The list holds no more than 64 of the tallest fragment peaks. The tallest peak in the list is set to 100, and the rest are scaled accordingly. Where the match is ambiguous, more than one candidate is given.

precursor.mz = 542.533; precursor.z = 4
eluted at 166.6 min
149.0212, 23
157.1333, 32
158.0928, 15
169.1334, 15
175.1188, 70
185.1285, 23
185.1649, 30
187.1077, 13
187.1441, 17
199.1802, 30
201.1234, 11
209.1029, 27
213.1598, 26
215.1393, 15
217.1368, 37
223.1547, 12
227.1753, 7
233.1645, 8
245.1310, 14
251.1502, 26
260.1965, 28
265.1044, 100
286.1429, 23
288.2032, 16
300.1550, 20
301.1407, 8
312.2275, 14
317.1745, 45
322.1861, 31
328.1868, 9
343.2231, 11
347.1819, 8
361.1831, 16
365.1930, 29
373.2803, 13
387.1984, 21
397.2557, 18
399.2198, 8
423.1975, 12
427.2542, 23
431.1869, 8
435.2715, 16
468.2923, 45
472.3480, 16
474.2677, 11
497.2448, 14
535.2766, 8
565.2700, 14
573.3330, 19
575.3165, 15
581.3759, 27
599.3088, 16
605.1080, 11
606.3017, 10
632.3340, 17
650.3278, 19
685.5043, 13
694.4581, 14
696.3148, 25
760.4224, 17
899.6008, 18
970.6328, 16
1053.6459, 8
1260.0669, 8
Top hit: LNHLGDWGTQFGM(ox)LIAHLK
Estimated confidence: high
Modified residues: oxidation on M13
Molecular formula: C99H151N27O26S
Theoretical neutral mass: 2166.1044 Da
Explained intensity: 15%
Backbone bonds with an ion: 7 of 18
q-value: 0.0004
Species: Schistosoma mansoni
Observed mass: 2166.103 Da
Assignments:
260.1965 → y2
347.1819 → b3-H2O
365.1930 → b3
397.2557 → y3
468.2923 → y4
581.3759 → y5
650.3278 → b6
694.4581 → y6

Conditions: Source species: Schistosoma mansoni. The digest was prepared with trypsin.